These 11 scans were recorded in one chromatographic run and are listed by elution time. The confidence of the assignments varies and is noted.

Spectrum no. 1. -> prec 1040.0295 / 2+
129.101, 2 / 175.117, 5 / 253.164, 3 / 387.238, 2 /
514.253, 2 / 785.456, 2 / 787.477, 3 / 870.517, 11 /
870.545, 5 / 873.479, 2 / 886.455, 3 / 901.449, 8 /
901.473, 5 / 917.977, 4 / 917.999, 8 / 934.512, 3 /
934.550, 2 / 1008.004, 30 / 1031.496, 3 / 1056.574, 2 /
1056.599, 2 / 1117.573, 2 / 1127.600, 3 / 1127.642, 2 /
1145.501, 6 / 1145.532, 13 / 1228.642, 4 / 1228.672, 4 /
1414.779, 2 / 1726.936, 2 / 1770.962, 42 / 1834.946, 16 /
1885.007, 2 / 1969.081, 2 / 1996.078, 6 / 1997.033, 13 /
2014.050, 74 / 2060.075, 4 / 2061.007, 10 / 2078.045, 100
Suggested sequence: EDLRSWTAADM(ox)AAQITKR
Reliability: high, 90%
What each peak is: y1 175.117; y7 787.477; y8 934.512; y16 1834.946; y16²⁺ 917.977; b4 514.253; b10 1145.532; y3-NH3 387.238; y8-CH4SO 870.517; y10-CH4SO 1056.574; y11-CH4SO 1127.600; y12-CH4SO 1228.642; y16-CH4SO 1770.962; p-CH4SO²⁺ 1008.004; p-NH3²⁺ 1031.496

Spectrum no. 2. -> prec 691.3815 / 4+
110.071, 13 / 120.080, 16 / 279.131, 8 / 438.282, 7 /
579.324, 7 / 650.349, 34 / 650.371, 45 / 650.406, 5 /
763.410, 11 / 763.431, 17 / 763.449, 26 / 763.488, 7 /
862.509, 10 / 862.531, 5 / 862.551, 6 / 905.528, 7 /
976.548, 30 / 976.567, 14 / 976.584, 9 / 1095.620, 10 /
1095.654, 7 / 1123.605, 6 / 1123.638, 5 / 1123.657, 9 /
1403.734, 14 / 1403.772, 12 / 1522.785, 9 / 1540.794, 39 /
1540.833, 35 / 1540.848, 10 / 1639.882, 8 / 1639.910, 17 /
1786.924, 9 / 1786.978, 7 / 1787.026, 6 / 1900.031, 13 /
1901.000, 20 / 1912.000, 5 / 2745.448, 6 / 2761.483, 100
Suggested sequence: APIRPDIVNFVHTNLRKNNRQPY
Reliability: high, 90%
What each peak is: y2 279.131; y11 1403.734; y12 1540.794; y13 1639.882; y14 1786.924; y15 1901.000; b4 438.282; b6 650.371; b7 763.449; b8 862.509; b9 976.548; b10 1123.638; y12-H2O 1522.785; a10 1095.620; int PIRPD 579.324; imm H 110.071; imm F 120.080

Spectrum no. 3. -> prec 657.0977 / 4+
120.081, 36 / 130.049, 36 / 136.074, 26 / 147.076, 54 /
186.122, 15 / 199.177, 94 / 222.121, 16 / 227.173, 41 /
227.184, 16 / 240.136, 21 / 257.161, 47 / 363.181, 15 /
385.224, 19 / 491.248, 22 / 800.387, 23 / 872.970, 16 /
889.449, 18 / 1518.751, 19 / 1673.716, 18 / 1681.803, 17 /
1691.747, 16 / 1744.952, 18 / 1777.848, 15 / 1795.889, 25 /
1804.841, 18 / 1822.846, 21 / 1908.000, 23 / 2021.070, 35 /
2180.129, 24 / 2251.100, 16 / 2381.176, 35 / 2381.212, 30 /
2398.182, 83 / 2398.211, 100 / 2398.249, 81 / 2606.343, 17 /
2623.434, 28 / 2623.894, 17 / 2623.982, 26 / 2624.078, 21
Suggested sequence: LIFAGKQLEDGRTLSDYNIQKES
Reliability: low, 60%
Lower-ranked matches: none of these [low, 40%]
What each peak is: y3 363.181; y4 491.248; y21³⁺ 800.387; b2 227.173; b16 1744.952; b16²⁺ 872.970; b17 1908.000; y21-H2O 2381.176; a2 199.177; int AGK 257.161; int AGKQ 385.224; imm F 120.081; imm Y 136.074

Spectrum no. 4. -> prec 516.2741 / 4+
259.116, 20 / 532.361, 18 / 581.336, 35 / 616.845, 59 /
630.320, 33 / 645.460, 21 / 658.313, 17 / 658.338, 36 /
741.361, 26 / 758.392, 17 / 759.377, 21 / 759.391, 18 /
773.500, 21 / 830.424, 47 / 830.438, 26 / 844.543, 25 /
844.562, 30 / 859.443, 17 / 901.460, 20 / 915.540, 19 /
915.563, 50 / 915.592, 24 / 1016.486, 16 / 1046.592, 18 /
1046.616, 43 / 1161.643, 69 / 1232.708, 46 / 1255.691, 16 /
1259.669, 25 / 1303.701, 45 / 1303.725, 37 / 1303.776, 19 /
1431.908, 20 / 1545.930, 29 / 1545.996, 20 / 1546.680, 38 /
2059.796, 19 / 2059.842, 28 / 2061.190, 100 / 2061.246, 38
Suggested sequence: DLRSWTAADMAAQITKRK
Reliability: very high, 99%
What each peak is: y4 532.361; y5 645.460; y6 773.500; y7 844.543; y8 915.563; y9 1046.616; y10 1161.643; y10²⁺ 581.336; y11 1232.708; y11²⁺ 616.845; y12 1303.725; b5 658.338; b6 759.377; b7 830.424; b8 901.460; b9 1016.486; y15-H2O²⁺ 830.438; b6-H2O 741.361

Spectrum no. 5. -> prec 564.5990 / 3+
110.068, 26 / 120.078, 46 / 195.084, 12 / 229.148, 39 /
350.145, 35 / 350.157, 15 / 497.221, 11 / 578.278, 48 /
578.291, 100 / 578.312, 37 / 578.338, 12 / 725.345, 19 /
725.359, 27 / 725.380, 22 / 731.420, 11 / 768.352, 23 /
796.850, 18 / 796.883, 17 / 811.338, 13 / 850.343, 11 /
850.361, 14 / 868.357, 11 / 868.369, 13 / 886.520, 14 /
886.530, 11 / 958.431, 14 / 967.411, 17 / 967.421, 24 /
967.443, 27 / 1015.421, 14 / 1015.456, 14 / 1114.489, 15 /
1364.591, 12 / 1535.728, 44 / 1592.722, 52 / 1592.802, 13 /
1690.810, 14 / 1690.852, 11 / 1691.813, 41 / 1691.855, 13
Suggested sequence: VGPDGHTCSLFPDHPL
Reliability: high, 90%
What each peak is: y2 229.148; y5 578.291; y6 725.359; y14 1535.728; y14²⁺ 768.352; y15 1592.722; y15²⁺ 796.850; b10 967.421; b11 1114.489; int GH 195.084; int PDH 350.145; imm F 120.078

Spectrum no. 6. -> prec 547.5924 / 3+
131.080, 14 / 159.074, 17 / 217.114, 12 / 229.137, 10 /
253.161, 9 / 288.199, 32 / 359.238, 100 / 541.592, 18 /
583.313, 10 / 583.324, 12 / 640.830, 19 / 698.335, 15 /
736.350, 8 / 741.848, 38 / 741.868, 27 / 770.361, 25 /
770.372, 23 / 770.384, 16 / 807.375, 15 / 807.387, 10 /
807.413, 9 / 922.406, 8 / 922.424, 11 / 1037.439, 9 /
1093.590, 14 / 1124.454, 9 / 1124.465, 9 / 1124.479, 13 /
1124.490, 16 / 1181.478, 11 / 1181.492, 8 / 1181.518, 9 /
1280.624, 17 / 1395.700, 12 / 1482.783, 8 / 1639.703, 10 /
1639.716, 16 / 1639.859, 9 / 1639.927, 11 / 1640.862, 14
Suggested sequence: TGSDDATCRLFDLRA
Reliability: very high, 99%
What each peak is: y3 359.238; y10²⁺ 583.313; y11 1280.624; y11²⁺ 640.830; y12 1395.700; y13²⁺ 741.848; y14²⁺ 770.361; b2 159.074; b13²⁺ 698.335; y2-NH3 229.137; a2 131.080; p-H2O³⁺ 541.592

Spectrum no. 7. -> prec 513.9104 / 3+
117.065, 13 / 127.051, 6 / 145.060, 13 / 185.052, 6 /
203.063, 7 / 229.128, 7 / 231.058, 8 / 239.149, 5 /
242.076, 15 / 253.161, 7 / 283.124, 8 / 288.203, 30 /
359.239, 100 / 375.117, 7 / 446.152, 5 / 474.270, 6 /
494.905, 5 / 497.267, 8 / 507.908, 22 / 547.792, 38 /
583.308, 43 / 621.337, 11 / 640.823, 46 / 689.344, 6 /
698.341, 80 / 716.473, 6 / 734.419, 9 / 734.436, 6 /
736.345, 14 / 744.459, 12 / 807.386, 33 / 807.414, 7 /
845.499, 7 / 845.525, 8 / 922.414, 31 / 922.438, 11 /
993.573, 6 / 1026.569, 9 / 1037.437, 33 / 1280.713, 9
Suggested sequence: GSDDATCRLFDLRA
Reliability: very high, 99%
What each peak is: y3 359.239; y4 474.270; y5 621.337; y6 734.419; y8²⁺ 497.267; y9²⁺ 547.792; y10²⁺ 583.308; y11²⁺ 640.823; y12²⁺ 698.341; y13³⁺ 494.905; b2 145.060; b4 375.117; b5 446.152; y2-NH3 229.128; y12-H2O²⁺ 689.344; b2-H2O 127.051; b3-H2O 242.076; a2 117.065; p-H2O³⁺ 507.908; int SD-H2O 185.052; int SD 203.063; int DD 231.058

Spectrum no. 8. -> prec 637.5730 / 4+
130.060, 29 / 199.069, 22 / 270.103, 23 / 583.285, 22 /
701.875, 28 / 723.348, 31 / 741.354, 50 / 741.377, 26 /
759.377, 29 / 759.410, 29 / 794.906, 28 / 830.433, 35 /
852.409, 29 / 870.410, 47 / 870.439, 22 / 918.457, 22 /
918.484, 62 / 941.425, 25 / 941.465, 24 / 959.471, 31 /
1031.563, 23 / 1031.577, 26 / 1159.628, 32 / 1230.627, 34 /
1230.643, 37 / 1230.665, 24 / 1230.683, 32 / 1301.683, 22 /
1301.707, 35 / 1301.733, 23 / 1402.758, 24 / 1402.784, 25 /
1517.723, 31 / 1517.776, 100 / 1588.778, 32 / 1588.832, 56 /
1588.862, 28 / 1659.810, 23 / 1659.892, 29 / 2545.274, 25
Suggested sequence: EDLRSWTAADTAAQITQRKWEA
Reliability: high, 90%
What each peak is: y7 918.484; y8 1031.563; y9 1159.628; y10 1230.665; y11 1301.707; y12 1402.758; y12²⁺ 701.875; y13 1517.776; y13²⁺ 759.377; y14 1588.832; y14²⁺ 794.906; y15 1659.810; y15²⁺ 830.433; b8 959.471; b5-H2O 583.285; b7-H2O 870.410; b8-H2O 941.465

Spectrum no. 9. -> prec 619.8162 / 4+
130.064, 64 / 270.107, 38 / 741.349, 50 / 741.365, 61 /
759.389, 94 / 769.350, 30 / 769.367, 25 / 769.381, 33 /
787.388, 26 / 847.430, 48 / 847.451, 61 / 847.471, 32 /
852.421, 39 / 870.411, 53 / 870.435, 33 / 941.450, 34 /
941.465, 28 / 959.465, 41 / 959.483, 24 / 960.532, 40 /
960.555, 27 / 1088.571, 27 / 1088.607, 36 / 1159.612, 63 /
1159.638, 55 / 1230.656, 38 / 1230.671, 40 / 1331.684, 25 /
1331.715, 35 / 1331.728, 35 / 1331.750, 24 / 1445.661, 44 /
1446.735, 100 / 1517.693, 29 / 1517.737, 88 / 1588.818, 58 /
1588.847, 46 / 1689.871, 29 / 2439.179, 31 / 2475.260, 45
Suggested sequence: EDLRSWTAADTAAQITQRKWE
Reliability: very high, 99%
What each peak is: y6 847.451; y7 960.532; y8 1088.571; y9 1159.612; y10 1230.656; y11 1331.715; y12 1446.735; y13 1517.737; y13²⁺ 759.389; y14 1588.818; y15 1689.871; b6 787.388; b8 959.465; b6-H2O 769.367; b7-H2O 870.411; b8-H2O 941.450

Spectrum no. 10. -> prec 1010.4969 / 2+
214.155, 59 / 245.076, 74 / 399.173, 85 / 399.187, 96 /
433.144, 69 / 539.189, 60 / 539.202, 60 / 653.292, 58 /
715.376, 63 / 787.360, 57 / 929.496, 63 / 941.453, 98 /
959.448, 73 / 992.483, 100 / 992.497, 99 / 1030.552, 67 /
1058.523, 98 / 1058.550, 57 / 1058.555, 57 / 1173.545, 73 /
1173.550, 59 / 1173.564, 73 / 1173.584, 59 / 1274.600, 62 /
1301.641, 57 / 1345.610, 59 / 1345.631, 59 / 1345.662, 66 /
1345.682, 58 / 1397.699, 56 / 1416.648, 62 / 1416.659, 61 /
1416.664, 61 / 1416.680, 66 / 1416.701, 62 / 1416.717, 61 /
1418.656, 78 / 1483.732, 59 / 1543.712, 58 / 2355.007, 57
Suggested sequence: EDLRSWTAVDTAAQISEQ
Reliability: high, 90%
What each peak is: b2 245.076; b6 787.360; b8 959.448; b9 1058.523; b10 1173.550; b11 1274.600; b12 1345.631; b13 1416.680; b8-H2O 941.453

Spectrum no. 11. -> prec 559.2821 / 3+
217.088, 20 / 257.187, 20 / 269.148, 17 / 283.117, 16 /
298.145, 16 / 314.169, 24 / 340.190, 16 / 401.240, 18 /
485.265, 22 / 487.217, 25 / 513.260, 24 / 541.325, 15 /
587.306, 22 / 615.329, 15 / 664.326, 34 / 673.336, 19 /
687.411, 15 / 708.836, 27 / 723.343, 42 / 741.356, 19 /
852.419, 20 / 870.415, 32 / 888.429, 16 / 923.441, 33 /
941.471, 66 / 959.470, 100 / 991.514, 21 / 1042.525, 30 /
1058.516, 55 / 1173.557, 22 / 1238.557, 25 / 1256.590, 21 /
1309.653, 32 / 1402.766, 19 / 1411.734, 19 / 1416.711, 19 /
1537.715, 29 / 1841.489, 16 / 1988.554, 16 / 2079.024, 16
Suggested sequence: EDLRSWTAVDTAAQI
Reliability: high, 90%
What each peak is: b7 888.429; b8 959.470; b9 1058.516; b10 1173.557; b10²⁺ 587.306; b12²⁺ 673.336; b13 1416.711; b13²⁺ 708.836; y3-NH3 314.169; y5-H2O 485.265; b7-H2O 870.415; b8-H2O 941.471; b11-H2O 1256.590; b12-H2O²⁺ 664.326; a2 217.088

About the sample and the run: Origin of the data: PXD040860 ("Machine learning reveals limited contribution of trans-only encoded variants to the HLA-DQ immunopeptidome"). The sample was taken from Homo sapiens. The sample: run type: fraction series; strain: IHW09060; material: HLA-homozygous B lymphoblastoid cells; medium: RPMI with 15% fetal bovine serum and sodium pyruvate; extract: HLA-DQ-bound peptides (SPVL3 antibody affinity eluate); fraction: RP-HPLC fraction 22. Enzyme: none (no digestion step). MS used: TripleTOF 5600.